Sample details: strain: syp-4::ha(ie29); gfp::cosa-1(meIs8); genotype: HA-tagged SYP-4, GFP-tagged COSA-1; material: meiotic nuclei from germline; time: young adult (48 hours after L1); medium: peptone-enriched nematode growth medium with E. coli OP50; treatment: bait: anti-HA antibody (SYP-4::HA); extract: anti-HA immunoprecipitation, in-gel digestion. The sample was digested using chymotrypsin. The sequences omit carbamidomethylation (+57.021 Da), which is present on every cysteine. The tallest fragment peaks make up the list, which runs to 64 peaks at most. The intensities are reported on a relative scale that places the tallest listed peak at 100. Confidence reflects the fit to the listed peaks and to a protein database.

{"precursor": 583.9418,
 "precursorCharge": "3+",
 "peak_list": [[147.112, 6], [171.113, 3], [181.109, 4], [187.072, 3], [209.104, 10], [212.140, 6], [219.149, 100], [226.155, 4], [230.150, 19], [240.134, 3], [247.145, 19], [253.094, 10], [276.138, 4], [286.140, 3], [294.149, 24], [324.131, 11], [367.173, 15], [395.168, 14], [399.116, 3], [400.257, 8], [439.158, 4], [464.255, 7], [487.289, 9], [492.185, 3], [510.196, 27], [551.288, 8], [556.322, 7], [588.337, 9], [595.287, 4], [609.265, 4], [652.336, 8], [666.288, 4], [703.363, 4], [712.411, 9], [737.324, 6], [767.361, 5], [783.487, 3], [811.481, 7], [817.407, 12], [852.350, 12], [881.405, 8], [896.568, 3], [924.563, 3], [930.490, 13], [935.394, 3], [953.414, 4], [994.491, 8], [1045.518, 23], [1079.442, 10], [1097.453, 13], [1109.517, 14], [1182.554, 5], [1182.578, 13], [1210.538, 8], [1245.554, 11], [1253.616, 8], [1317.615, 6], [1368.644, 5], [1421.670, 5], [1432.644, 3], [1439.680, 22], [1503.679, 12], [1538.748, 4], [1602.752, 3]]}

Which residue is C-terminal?
The residue is lysine (K).

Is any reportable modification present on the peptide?
Yep: oxidation on M15.

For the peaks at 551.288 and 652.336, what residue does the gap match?
Peak-to-peak difference 101.048; matches threonine (T), residue mass 101.048.

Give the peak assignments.
219.149 a2; 294.149 y2; 1045.518 y10-CH4SO; 1439.680 y14-CH4SO; 230.150 y2-CH4SO; 247.145 b2; 395.168 ADAH internal; 1109.517 y10; 1182.578 y11-CH4SO; 930.490 y9-CH4SO; 1503.679 y14; 817.407 y8-CH4SO; 324.131 DAH internal; 487.289 y5-CH4SO; 588.337 y6-CH4SO; 652.336 y6; 1253.616 y12-CH4SO; 881.405 y8; 551.288 y5; 994.491 y9; 400.257 y4-CH4SO; 464.255 y4; 1317.615 y12; 147.112 y1; 767.361 y7; 1368.644 y13-CH4SO; 439.158 DAHD internal; 276.138 y2-H2O; 703.363 y7-CH4SO; 1538.748 y15-CH4SO; 286.140 VAD internal; 1432.644 y13; 1602.752 y15

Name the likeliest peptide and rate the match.
FVADAHDLNDTSGIM[+15.9949]K
Estimated confidence: 0.99

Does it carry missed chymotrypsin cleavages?
Missed sites: 2, after F1 and L8.

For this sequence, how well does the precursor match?
We calculate m/z 583.9419, so the error is -0.2 ppm.

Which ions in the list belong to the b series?
b2.

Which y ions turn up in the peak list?
y1, y2, y4, y5, y6, y7, y8, y9, y10, y12, y13, y14 and y15.